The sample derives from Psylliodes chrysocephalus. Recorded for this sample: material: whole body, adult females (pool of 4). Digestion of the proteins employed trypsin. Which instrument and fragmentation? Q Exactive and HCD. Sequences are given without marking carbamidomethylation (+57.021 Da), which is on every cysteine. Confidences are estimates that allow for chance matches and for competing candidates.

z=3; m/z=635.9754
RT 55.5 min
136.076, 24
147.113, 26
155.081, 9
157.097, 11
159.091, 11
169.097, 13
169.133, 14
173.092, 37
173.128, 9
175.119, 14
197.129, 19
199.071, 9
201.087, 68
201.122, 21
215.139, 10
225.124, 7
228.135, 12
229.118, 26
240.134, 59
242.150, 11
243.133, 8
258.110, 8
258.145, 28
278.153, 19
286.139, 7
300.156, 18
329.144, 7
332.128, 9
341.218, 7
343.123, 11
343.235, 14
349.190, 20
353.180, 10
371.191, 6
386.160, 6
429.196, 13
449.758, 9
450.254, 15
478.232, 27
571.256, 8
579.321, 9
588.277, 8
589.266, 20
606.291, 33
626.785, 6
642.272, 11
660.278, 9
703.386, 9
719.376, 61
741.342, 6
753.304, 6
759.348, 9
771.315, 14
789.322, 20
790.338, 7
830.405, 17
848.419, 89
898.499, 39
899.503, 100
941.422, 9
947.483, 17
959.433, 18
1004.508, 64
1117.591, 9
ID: AEVESGSELGVELQEAMK - very strong
Mods: none
Formula: C79H132N20O32S
Calculated mass: 1904.9037 Da
Error: +0.3 ppm
Matched intensity: 61%
Bond coverage: 14 of 17
Organism: Psylliodes chrysocephalus
Neutral mass: 1904.904 Da
Annotated peaks: 848.419 -> y7; 201.087 -> b2; 1004.508 -> y9; 719.376 -> y6; 173.092 -> a2; 606.291 -> y5; 478.232 -> y4; 147.113 -> y1; 229.118 -> internal EV; 201.122 -> internal EV-CO; 349.190 -> y3; 789.322 -> b8; 589.266 -> y5-NH3; 278.153 -> y2; 300.156 -> b3; 959.433 -> b10; 830.405 -> y7-H2O; 947.483 -> y8; 771.315 -> b8-H2O; 429.196 -> b4; 642.272 -> b7-H2O; 157.097 -> internal GV; 242.150 -> internal LQ; 353.180 -> internal ELQ-H2O; 215.139 -> internal EL-CO; 941.422 -> b10-H2O; 660.278 -> b7; 1117.591 -> y10; 332.128 -> internal EAM; 258.110 -> internal QE; 243.133 -> internal EL; 588.277 -> y5-H2O; 225.124 -> internal EL-H2O; 286.139 -> internal GVE; 329.144 -> internal QEA; 371.191 -> internal ELQ